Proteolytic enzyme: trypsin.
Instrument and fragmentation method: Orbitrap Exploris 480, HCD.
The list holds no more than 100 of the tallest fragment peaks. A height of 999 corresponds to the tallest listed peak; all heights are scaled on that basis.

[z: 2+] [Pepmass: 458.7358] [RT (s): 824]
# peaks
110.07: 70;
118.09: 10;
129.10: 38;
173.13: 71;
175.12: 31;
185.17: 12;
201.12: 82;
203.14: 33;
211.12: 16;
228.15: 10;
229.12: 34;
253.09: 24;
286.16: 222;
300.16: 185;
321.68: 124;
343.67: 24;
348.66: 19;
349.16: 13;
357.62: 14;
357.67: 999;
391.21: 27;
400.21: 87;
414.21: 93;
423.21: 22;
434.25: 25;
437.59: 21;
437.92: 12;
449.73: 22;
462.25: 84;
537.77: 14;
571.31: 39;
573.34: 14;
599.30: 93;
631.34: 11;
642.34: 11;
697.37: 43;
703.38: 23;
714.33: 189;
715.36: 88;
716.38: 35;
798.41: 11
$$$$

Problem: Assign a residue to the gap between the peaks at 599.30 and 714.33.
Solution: Difference 115.03, in line with aspartate (D) (residue mass 115.03).

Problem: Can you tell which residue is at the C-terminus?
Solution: It is alanine (A).

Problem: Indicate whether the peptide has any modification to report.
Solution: Nope.

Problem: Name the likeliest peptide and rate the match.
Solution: ARSFHDLA (confidence 0.99)

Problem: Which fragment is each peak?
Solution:
110.07,Imm-H
201.12,int DL-CO
203.14,y2+
211.12,b2-NH3+
228.15,b2+
229.12,int DL
253.09,int HD
300.16,b5++
348.66,b6-H2O++
349.16,b6-NH3++
357.67,b6++
391.21,int RSF
414.21,b7++
423.21,y7++
434.25,a4+
449.73,prec-H2O++
462.25,b4+
571.31,a5+
599.30,b5+
714.33,b6+

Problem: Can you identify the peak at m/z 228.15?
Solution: Ion: b2+. m/z: 228.15. Corresponds to the first 2 residues (AR), charge 1+.

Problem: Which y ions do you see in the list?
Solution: y2 and y7.